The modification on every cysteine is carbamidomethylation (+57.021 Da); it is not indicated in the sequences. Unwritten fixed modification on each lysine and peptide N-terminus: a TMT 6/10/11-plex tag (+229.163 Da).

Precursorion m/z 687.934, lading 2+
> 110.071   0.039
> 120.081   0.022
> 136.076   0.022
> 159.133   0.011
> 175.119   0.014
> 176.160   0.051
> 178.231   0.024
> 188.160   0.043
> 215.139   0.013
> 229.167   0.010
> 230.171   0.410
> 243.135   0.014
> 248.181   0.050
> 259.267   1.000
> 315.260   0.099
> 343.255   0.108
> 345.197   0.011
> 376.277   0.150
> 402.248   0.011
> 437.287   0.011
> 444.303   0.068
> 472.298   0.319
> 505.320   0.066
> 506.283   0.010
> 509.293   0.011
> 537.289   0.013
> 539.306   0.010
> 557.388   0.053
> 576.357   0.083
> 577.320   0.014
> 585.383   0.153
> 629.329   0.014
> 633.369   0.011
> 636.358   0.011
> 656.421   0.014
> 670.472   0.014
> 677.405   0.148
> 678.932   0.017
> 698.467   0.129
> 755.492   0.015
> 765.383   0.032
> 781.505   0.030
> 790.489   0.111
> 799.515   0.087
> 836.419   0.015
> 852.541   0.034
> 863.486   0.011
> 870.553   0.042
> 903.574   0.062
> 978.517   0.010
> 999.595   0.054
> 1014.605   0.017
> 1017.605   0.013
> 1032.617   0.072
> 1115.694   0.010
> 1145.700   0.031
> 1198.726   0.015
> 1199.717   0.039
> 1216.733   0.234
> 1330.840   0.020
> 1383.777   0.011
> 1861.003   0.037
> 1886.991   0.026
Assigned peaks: y1 +K = 376.277; y2 +E = 505.320; y3 +A = 576.357; y4 +T = 677.405; y5 +L = 790.489; y6 +I = 903.574; y7 +E = 1032.617; b1 +L = 343.255; b2 +E = 472.298; b3 +I = 585.383; b4 +L = 698.467; b5 +T = 799.515; b6 +A = 870.553; b7 +E = 999.595; y7-H2O = 1014.605; b5-H2O = 781.505; b6-H2O = 852.541; a1 = 315.260; a2 = 444.303; a3 = 557.388; a4 = 670.472; parent-H2O^2+ = 678.932; internal LT = 215.139; internal EI = 243.135; intact tag = 230.171
First choice: LEILTAEK, probability 99%
Calculated monoisotopic mass: 1373.8536 Da; Share of listed intensity explained: 55%; Source protein: Probable superoxide dismutase [Fe] (sodF, O35023); Organism: Bacillus subtilis; Residues the ladder does not order: none

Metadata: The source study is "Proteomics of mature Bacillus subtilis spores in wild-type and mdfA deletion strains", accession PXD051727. Organism: Bacillus subtilis PY79. The proteins had been digested by trypsin. Mass spectrometer: Orbitrap Fusion.